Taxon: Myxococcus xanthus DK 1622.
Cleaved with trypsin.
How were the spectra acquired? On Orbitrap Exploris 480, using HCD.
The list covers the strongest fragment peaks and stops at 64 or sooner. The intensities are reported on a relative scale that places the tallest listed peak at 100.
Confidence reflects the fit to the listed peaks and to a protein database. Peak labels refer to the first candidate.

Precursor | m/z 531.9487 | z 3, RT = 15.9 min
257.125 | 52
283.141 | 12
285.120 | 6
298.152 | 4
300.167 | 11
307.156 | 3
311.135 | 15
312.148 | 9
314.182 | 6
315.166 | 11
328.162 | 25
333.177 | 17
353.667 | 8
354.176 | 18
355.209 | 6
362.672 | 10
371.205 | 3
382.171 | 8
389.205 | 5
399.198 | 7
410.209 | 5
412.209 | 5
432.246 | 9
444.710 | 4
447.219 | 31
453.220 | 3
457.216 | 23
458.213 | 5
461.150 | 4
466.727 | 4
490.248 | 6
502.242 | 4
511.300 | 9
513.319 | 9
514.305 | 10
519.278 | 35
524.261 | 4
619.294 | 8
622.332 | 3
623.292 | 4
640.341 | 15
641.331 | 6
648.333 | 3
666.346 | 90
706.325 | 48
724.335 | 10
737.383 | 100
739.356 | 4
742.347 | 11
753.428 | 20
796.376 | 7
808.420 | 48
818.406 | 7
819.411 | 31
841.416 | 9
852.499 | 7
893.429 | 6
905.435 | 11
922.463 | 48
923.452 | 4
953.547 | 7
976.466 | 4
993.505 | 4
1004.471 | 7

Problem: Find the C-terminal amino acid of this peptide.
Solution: Lysine (K).

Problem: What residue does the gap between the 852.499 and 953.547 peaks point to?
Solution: The peaks are 101.048 apart, matching threonine (T) with residue mass 101.048.

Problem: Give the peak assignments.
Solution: {"355.21": "y3", "511.30": "y5", "640.34": "y6", "753.43": "y7", "852.50": "y8", "953.55": "y9", "457.22": "b4", "742.35": "b7", "841.42": "b8", "622.33": "y6-H2O", "623.29": "b6-H2O", "312.15": "b6-H2O 2+", "724.34": "b7-H2O", "362.67": "b7-H2O 2+", "412.21": "b8-H2O 2+"}

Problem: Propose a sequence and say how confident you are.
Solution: RGENPSTVLEGVHAK, confident
Probably mixed in: AANAAFSVEGK [z=2] - b3 257.13, b4 328.16, y3 333.18, b5 399.20, y4 432.25, y5 519.28, y6 666.35, y7 737.38, y8 808.42, y9 922.46, y10 993.51